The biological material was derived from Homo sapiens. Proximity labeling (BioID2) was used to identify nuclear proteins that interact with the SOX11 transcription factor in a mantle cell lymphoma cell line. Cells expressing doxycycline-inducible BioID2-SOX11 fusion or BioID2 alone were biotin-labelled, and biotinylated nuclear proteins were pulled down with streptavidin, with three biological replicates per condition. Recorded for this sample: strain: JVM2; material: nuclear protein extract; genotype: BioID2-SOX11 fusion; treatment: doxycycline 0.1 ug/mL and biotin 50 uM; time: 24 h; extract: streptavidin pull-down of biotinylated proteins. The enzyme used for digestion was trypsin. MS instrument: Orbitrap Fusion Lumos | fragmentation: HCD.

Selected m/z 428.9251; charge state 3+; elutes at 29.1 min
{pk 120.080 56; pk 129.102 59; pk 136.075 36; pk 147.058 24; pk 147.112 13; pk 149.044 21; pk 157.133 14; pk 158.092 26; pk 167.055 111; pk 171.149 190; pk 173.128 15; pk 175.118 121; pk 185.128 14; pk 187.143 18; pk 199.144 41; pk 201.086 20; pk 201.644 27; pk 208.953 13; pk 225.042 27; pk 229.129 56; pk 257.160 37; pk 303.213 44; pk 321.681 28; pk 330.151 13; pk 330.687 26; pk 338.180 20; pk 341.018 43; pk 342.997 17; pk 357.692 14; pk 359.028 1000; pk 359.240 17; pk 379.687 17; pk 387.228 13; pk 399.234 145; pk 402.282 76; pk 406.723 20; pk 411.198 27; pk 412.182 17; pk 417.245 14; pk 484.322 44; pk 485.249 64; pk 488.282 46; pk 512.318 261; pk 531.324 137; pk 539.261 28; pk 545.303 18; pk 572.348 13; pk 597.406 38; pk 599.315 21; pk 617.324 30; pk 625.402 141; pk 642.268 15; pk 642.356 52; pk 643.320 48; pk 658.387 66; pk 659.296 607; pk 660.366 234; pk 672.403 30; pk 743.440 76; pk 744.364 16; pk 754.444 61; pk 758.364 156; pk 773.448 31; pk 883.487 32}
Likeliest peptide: RIELLEEVKR
Match confidence: near certain, 99%
Modifications: none
Elemental formula: C56H101N17O17
Theoretical neutral mass: 1283.7561 Da
Matched intensity: 33%
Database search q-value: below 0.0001
Protein match: RNA helicase aquarius (AQR, O60306)
Residues: 905-914
Species: Homo sapiens
Fragment annotation: y1 at 175.118 | y2 at 303.213 | y3 at 402.282 | y3^2 at 201.644 | y4 at 531.324 | y5 at 660.366 | y5^2 at 330.687 | y6 at 773.448 | y6^2 at 387.228 | b3 at 399.234 | b4 at 512.318 | b5 at 625.402 | b6 at 754.444 | b7 at 883.487 | y1-NH3 at 158.092 | y4-H2O^2 at 257.160 | y5-H2O at 642.356 | y5-H2O^2 at 321.681 | a4 at 484.322 | a5 at 597.406